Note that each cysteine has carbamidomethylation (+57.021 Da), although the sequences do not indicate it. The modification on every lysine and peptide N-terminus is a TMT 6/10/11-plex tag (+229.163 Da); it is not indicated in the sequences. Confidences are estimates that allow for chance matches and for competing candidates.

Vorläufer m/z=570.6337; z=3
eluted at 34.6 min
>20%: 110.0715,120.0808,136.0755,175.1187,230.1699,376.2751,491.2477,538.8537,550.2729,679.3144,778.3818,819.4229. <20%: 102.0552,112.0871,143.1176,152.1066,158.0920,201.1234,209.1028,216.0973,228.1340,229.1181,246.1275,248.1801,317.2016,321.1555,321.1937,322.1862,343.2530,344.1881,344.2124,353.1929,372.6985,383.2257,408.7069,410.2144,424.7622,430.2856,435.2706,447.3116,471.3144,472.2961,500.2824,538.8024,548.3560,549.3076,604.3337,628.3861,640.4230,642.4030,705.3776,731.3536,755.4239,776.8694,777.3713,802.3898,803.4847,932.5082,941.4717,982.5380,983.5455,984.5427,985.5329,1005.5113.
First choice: NM(+15.99)LTGGIVENNFR
Confidence: 99%
Calculated monoisotopic mass: 1708.8769 Da; Mass error: +1.4 ppm; Bonds covered: 10 of 12; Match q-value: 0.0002; Organism: Oceanidesulfovibrio marinus; Observed mass: 1708.879 Da
Assigned peaks: 175.12 y1+ | 322.19 y2+ | 550.27 y4+ | 679.31 y5+ | 778.38 y6+ | 1005.51 y9+ | 344.21 b1+ | 491.25 b2+ | 604.33 b3+ | 705.38 b4+ | 819.42 b6+ | 932.51 b7+ | 158.09 y1-NH3+ | 755.42 b6-CH4SO+ | 802.39 b6-NH3+ | 216.10 int TGG | 228.13 int GGI | 102.06 E immonium | 112.09 R-NH3 immonium | 120.08 F immonium | 230.17 whole tag

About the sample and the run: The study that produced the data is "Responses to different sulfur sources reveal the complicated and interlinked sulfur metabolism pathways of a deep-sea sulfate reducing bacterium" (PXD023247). The material is from Oceanidesulfovibrio marinus. Recorded for this sample: run type: fraction series; strain: CS1; material: cells. The enzyme used for digestion was trypsin. Which instrument and fragmentation? Q Exactive Plus and HCD.